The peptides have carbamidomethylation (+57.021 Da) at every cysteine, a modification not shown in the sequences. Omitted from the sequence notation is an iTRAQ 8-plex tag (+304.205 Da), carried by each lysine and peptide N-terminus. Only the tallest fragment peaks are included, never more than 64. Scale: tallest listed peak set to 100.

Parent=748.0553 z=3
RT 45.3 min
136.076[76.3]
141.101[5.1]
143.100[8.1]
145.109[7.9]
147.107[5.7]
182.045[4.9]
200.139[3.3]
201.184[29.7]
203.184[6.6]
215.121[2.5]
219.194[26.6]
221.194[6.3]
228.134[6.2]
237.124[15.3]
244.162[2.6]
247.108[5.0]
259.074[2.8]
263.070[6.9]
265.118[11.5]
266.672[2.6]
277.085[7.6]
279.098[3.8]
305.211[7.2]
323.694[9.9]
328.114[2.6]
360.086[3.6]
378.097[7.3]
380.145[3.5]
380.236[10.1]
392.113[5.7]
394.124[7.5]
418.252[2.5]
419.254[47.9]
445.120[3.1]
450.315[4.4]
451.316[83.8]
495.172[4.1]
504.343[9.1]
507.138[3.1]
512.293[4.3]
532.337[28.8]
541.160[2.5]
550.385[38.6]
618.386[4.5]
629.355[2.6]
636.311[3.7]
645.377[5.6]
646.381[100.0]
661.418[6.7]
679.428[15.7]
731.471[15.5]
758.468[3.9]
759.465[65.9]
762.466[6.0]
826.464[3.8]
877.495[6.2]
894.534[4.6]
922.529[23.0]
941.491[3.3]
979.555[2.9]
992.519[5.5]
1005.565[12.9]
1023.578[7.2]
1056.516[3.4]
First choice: NINIYTYDDM(+15.99)EVK, 99%
Molecular formula: C85[13C]14H156N22[15N]2O32S
Calculated monoisotopic mass: 2241.1449 Da
Bond coverage: 12 of 12
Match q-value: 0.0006
Protein match: Stathmin-2 (Stmn2, P21818)
Residues: 31-43
Precursor neutral mass: 2241.144 Da
Annotated peaks:
136.076 → imm. Y
200.139 → IN-CO internal
228.134 → IN internal
237.124 → YT-CO internal
247.108 → YT-H2O internal
259.074 → M(+15.99)E-H2O internal
263.070 → DM(+15.99) internal
265.118 → YT internal
277.085 → M(+15.99)E internal
279.098 → YD internal
305.211 → tag ion
378.097 → DDM(+15.99) internal
380.145 → TYD internal
392.113 → DM(+15.99)E internal
394.124 → YDD internal
419.254 → b1
451.316 → y1
495.172 → TYDD internal
504.343 → a2
507.138 → DDM(+15.99)E internal
532.337 → b2
541.160 → YDDM(+15.99) internal
550.385 → y2
618.386 → a3
629.355 → b3-NH3
646.381 → b3
661.418 → y3-H2O
679.428 → y3
731.471 → a4
759.465 → b4
762.466 → y4-CH4SO
826.464 → y4
877.495 → y5-CH4SO
894.534 → a5
922.529 → b5
941.491 → y5
992.519 → y6-CH4SO
1005.565 → b6-H2O
1023.578 → b6
1056.516 → y6

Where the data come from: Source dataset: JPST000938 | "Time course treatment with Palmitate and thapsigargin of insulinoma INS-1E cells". Sample species: Rattus rattus. Sample conditions: material: INS-1E insulinoma cells; strain: INS-1E. Digested with trypsin. For these measurements the instrument was LTQ Orbitrap Velos and fragmentation was done by HCD.